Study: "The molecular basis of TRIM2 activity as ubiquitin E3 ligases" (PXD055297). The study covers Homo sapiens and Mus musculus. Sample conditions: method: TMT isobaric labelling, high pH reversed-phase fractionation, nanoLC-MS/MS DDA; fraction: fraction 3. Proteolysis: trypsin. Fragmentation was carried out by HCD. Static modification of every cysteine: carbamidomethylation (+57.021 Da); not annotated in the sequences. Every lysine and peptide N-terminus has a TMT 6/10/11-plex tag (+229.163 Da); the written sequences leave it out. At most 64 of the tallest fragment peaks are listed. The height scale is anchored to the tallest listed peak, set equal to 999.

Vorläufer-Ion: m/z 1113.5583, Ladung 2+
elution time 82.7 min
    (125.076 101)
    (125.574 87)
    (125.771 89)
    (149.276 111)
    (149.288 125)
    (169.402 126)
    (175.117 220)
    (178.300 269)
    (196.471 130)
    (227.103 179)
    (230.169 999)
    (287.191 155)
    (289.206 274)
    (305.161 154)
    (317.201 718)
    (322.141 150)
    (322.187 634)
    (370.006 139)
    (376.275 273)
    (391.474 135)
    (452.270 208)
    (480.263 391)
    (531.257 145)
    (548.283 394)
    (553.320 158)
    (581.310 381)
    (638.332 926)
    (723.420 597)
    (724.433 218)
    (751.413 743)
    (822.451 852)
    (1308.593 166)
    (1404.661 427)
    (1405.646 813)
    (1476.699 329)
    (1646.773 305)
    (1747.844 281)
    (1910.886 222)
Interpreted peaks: 175.117 = y1 +R, 322.187 = y2 +F, 548.283 = y4 +PE, 1404.661 = y11, 317.201 = b1 +S, 480.263 = b2 +Y, 581.310 = b3 +T, 638.332 = b4 +G, 751.413 = b5 +L, 822.451 = b6 +A, 305.161 = y2-NH3, 531.257 = y4-NH3, 289.206 = a1, 452.270 = a2, 553.320 = a3, 723.420 = a5, 227.103 = int. PE, 230.169 = intact tag
Peptide call: SYTGLAPGYTYQFPEFR
Conf.: near certain
Other contenders: -
Molecular formula: C103[13C]4H149N22[15N]O29
Calculated monoisotopic mass: 2225.0996 Da
Share of listed intensity explained: 67%
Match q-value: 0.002